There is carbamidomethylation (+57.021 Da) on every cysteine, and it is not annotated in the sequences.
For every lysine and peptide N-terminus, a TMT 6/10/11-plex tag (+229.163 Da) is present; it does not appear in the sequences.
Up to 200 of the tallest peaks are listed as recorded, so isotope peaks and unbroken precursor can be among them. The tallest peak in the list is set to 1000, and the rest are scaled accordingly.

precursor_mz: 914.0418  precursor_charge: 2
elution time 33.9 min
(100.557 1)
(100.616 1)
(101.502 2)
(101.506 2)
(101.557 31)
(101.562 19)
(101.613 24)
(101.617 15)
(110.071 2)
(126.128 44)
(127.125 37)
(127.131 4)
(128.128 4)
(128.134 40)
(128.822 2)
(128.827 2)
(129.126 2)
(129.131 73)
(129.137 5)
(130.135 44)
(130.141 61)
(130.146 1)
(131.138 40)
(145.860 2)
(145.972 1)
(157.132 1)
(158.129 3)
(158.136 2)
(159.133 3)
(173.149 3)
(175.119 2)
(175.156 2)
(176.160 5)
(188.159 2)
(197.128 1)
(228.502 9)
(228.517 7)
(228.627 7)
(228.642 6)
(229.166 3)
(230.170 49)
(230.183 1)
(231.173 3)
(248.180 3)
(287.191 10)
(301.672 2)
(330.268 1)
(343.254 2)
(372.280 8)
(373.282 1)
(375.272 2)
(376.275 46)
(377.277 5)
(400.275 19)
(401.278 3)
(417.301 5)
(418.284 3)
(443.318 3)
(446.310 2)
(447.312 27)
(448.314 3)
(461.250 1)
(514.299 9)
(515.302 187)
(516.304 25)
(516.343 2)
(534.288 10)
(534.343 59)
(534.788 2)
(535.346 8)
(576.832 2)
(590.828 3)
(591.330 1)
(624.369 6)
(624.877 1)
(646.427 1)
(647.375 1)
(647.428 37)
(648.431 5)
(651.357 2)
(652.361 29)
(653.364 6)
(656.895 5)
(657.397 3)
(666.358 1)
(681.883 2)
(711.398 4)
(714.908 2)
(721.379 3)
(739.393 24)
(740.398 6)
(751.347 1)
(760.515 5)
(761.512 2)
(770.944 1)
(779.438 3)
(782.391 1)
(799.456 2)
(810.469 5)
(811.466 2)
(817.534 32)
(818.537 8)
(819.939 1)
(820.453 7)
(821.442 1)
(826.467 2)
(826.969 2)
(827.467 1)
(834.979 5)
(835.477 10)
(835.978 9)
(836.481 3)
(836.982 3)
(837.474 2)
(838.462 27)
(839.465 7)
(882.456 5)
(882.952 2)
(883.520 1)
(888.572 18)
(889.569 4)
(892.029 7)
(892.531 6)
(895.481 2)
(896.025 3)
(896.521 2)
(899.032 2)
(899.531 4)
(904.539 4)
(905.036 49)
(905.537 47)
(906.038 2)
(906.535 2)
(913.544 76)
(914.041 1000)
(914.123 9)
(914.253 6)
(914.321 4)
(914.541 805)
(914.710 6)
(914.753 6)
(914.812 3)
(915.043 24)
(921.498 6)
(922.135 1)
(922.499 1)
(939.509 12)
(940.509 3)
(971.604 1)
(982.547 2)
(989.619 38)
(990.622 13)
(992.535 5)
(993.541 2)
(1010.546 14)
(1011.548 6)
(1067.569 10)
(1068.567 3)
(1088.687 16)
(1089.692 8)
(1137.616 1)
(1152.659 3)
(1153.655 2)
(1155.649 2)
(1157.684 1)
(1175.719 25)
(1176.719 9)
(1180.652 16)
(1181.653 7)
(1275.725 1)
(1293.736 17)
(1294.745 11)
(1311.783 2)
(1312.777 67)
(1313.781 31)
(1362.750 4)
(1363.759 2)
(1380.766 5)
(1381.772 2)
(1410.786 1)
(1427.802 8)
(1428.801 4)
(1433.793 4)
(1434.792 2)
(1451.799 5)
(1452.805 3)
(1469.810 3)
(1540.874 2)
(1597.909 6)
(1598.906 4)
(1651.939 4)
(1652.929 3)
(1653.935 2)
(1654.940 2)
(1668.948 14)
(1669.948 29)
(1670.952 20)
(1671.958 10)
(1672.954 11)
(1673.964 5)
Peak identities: 376.275 y1 +K, 447.312 y2 +A, 534.343 y3 +S, 647.428 y4 +I, 760.515 y5 +I, 817.534 y6 +G, 888.572 y7 +A, 989.619 y8 +T, 1088.687 y9 +V, 1175.719 y10 +S, 1312.777 y11 +H, 656.895 y11^2, 1427.802 y12 +D, 770.944 y13^2 +L, 287.191 b1 +G, 400.275 b2 +L, 515.302 b3 +D, 652.361 b4 +H, 739.393 b5 +S, 838.462 b6 +V, 939.509 b7 +T, 1010.546 b8 +A, 1067.569 b9 +G, 534.288 b9^2, 1180.652 b10 +I, 590.828 b10^2, 1293.736 b11 +I, 647.375 b11^2, 1380.766 b12 +S, 1451.799 b13 +A, 971.604 y8-H2O, 1410.786 y12-NH3, 721.379 b5-H2O, 820.453 b6-H2O, 921.498 b7-H2O, 461.250 b7-H2O^2, 992.535 b8-H2O, 1275.725 b11-H2O, 1362.750 b12-H2O, 681.883 b12-H2O^2, 1433.793 b13-H2O, 372.280 a2, 624.369 a4, 711.398 a5, 810.469 a6, 982.547 a8, 1152.659 a10, 905.036 parent-H2O^2, 914.041 parent^2, 110.071 immonium H, 230.170 intact tag, 126.128 reporter ion, 127.125 reporter ion, 127.131 reporter ion, 128.128 reporter ion, 128.134 reporter ion, 129.126 reporter ion, 129.131 reporter ion, 129.137 reporter ion, 130.135 reporter ion, 130.141 reporter ion, 130.146 reporter ion, 131.138 reporter ion, 231.173 intact tag M+1, 373.282 a2 M+1, 377.277 y1 M+1, 401.278 b2 M+1, 448.314 y2 M+1, 516.304 b3 M+1, 534.788 b9^2 M+1, 535.346 y3 M+1, 591.330 b10^2 M+1, 648.431 y4 M+1, 653.364 b4 M+1, 657.397 y11^2 M+1, 740.398 b5 M+1, 761.512 y5 M+1, 811.466 a6 M+1, 818.537 y6 M+1, 839.465 b6 M+1, 889.569 y7 M+1, 905.537 parent-H2O^2 M+1, 906.038 parent-H2O^2 M+2, 906.535 parent-H2O^2 M+3, 922.499 b7-H2O M+1, 940.509 b7 M+1, 990.622 y8 M+1, 993.541 b8-H2O M+1, 1011.548 b8 M+1, 1068.567 b9 M+1, 1089.692 y9 M+1, 1153.655 a10 M+1, 1176.719 y10 M+1, 1181.653 b10 M+1, 1294.745 b11 M+1, 1313.781 y11 M+1, 1363.759 b12-H2O M+1, 1381.772 b12 M+1, 1428.801 y12 M+1, 1434.792 b13-H2O M+1, 1452.805 b13 M+1
Proposed peptide: GLDHSVTAGIISAK
Confidence: very high, 99%
Modifications: only the fixed ones; Calculated mass: 1826.0667 Da; Intensity explained: 65%; Bonds covered: 13 of 13; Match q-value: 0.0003; Termini: one end was not made by the enzyme; Order not shown by the fragments: none

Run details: Sample species: Oceanidesulfovibrio marinus. Experimental condition: run type: fraction series; strain: CS1; material: cells. Proteins were digested with trypsin. Tandem mass spectra were obtained on Q Exactive Plus by means of HCD fragmentation.